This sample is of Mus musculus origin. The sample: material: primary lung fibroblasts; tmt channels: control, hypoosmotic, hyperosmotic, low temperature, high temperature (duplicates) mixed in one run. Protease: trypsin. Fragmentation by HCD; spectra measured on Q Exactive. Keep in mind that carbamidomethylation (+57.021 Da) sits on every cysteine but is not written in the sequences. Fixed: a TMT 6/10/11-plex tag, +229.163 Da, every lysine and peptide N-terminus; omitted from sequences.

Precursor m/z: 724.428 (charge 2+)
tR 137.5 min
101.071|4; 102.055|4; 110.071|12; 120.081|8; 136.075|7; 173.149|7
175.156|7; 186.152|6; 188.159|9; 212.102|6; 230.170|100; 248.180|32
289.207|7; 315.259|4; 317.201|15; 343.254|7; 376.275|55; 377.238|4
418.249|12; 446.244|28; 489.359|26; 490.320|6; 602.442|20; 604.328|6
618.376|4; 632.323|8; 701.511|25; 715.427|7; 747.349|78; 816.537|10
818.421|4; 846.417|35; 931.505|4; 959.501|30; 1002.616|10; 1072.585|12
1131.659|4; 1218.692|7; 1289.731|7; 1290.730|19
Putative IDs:
1. SEWDVLLK (prob. 0.99)
Formula: C62[13C]8H112N12[15N]2O18 | Bonds covered: 7 of 7 | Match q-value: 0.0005 | Neutral mass: 1446.841 Da | Residues whose order the peaks leave open: none
Matched peaks:
101.071|4 ?; 102.055|4 Imm-E; 110.071|12 ?; 120.081|8 ?; 136.075|7 ?; 173.149|7 ?
175.156|7 ?; 186.152|6 ?; 188.159|9 ?; 212.102|6 ?; 230.170|100 whole tag; 248.180|32 ?
289.207|7 a1; 315.259|4 ?; 317.201|15 b1; 343.254|7 ?; 376.275|55 y1; 377.238|4 ?
418.249|12 a2; 446.244|28 b2; 489.359|26 y2; 490.320|6 ?; 602.442|20 y3; 604.328|6 a3
618.376|4 ?; 632.323|8 b3; 701.511|25 y4; 715.427|7 precursor-H2O++; 747.349|78 b4; 816.537|10 y5
818.421|4 a5; 846.417|35 b5; 931.505|4 a6; 959.501|30 b6; 1002.616|10 y6; 1072.585|12 b7
1131.659|4 y7; 1218.692|7 ?; 1289.731|7 ?; 1290.730|19 ?